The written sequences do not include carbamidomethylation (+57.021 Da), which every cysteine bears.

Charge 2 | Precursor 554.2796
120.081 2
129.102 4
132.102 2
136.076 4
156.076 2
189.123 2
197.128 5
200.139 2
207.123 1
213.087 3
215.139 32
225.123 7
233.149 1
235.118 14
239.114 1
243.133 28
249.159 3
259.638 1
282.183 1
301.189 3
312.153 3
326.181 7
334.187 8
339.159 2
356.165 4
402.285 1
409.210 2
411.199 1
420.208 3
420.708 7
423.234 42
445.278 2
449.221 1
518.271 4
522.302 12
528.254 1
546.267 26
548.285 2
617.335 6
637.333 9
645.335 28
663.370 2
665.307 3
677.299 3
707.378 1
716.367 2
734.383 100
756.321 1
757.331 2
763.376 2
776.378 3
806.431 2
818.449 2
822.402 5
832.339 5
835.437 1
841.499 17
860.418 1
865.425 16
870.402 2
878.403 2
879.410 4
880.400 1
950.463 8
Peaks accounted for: 189.123 = y2+; 197.128 = int VP; 207.123 = int PH-CO; 213.087 = int PD; 215.139 = a2+; 225.123 = b2-H2O+; 235.118 = int PH; 243.133 = b2+; 312.153 = int PDV; 326.181 = y3+; 334.187 = int VPH; 356.165 = b3-H2O+; 409.210 = int PDVP; 423.234 = y4+; 522.302 = y5+; 546.267 = int PDVPH; 637.333 = y6+; 645.335 = int PDVPHV; 716.367 = y7-H2O+; 734.383 = y7+; 865.425 = y8+
Peptide candidates:
* ELMPDVPHVA (99%)
PTMs: none
Theoretical neutral mass: 1106.5430 Da
Intensity explained: 74%
Protein match: Acetate kinase (ackA, A0A857A8N5)
Residues: 136-145
Taxon: Schaalia odontolytica
Precursor neutral mass: 1106.545 Da
Cleavage: one end was not made by the enzyme
Stretches of unproven order: E1-L2, V9-A10

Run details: The biological source of the sample is Schaalia odontolytica. The sample: material: cell wall; medium: brain heart infusion (BHI) broth; time: 24 h growth; extract: mutanolysin-released cell wall proteins. The digesting enzyme was trypsin. These spectra were measured on Orbitrap Fusion.